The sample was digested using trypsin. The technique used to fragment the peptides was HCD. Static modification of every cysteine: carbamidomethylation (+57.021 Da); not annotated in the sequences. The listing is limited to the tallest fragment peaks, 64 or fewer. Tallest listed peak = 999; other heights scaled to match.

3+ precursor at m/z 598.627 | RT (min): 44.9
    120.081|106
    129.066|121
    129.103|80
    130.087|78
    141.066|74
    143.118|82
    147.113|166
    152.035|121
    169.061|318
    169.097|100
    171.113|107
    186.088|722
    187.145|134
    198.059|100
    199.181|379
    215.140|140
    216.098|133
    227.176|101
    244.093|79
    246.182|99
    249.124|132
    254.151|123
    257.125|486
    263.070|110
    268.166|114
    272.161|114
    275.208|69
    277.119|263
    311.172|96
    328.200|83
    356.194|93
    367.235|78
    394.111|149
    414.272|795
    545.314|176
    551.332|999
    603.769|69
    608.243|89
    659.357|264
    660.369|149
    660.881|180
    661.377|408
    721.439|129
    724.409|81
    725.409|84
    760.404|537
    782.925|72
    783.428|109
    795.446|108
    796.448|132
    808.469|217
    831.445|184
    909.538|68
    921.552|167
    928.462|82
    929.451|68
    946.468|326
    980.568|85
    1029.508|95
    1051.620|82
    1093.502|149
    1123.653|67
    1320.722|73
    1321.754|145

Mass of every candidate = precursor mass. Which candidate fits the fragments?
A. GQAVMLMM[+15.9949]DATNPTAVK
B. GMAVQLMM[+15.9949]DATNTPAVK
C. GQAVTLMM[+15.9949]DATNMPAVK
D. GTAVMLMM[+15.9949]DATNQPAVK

C: GQAVTLMM[+15.9949]DATNMPAVK. For the b and y ions, the match counts are 5 for A, 3 for B, 12 for C and 3 for D.

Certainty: very likely, 90%
Other candidates: GQAVTLM[+15.9949]MDATNMPAVK (long shot, 5%)
Peak labels (best match):
414.272 → y4
186.088 → b2
760.404 → y7
257.125 → b3
946.468 → y9
169.061 → b2-NH3
659.357 → y6
831.445 → y8
545.314 → y5
147.113 → y1
1093.502 → y10
394.111 → internal MM[+15.9949]D
215.140 → internal TL
187.145 → internal TL-CO
216.098 → internal TN
254.151 → internal AVT-H2O
272.161 → internal AVT
268.166 → internal PAV
263.070 → internal M[+15.9949]D
171.113 → internal AV
169.097 → internal PA
246.182 → y2
1029.508 → y10-CH4SO
356.194 → b4
328.200 → a4
928.462 → y9-H2O
143.118 → internal AV-CO
129.103 → y1-H2O
130.087 → y1-NH3
603.769 → y11-H2O²⁺
929.451 → y9-NH3